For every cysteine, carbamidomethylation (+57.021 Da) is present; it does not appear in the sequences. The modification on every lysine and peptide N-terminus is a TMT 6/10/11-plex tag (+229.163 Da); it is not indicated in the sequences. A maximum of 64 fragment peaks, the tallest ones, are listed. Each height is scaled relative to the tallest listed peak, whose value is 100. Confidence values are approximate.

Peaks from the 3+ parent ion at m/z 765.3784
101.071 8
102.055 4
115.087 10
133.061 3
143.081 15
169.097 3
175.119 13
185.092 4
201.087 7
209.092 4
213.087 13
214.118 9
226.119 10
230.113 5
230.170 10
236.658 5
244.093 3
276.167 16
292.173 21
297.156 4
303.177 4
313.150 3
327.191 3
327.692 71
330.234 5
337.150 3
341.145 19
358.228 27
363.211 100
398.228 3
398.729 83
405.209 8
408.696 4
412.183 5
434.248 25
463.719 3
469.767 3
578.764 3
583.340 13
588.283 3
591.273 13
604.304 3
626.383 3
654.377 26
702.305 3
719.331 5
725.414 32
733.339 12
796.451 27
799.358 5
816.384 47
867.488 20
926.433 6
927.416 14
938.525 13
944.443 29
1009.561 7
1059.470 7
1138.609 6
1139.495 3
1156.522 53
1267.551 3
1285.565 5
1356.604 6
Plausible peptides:
- QPQAAAAAAEPDQPQGEETR - 99%
PTMs: only the fixed ones
Chemical formula: C92[13C]4H153N28[15N]O36
Mass error: -0.2 ppm
Explained intensity: 60%
Bond coverage: 17 of 19
Protein: A disintegrin and metalloproteinase with thrombospondin motifs 5 (Adamts5, Q9R001)
Stretches of unproven order: P2-Q3, G16-E17
Interpreted peaks: 175.119 is y(1) | 276.167 is y(2) | 405.209 is y(3) | 591.273 is y(5) | 719.331 is y(6) | 816.384 is y(7) | 408.696 is y(7) 2+ | 944.443 is y(8) | 1059.470 is y(9) | 1156.522 is y(10) | 578.764 is y(10) 2+ | 1285.565 is y(11) | 1356.604 is y(12) | 358.228 is b(1) | 583.340 is b(3) | 654.377 is b(4) | 725.414 is b(5) | 796.451 is b(6) | 867.488 is b(7) | 938.525 is b(8) | 1009.561 is b(9) | 1138.609 is b(10) | 702.305 is y(6)-NH3 | 799.358 is y(7)-NH3 | 926.433 is y(8)-H2O | 927.416 is y(8)-NH3 | 463.719 is y(8)-H2O 2+ | 1139.495 is y(10)-NH3 | 1267.551 is y(11)-H2O | 330.234 is a(1) | 626.383 is a(4) | 115.087 is int. AA-CO | 143.081 is int. AA | 185.092 is int. PD-CO | 201.087 is int. AE | 213.087 is int. PD | 214.118 is int. AAA | 226.119 is int. PQ | 244.093 is int. DQ | 297.156 is int. PQA | 341.145 is int. PDQ | 412.183 is int. PQGE | 101.071 is immonium Q | 102.055 is immonium E | 230.170 is intact tag

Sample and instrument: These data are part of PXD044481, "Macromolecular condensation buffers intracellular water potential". Species of origin: Mus musculus. Experimental condition: material: primary lung fibroblasts; tmt channels: control, hypoosmotic, hyperosmotic, low temperature, high temperature (duplicates) mixed in one run. Cleaved with trypsin. The instrument was Q Exactive, and the fragmentation method was HCD.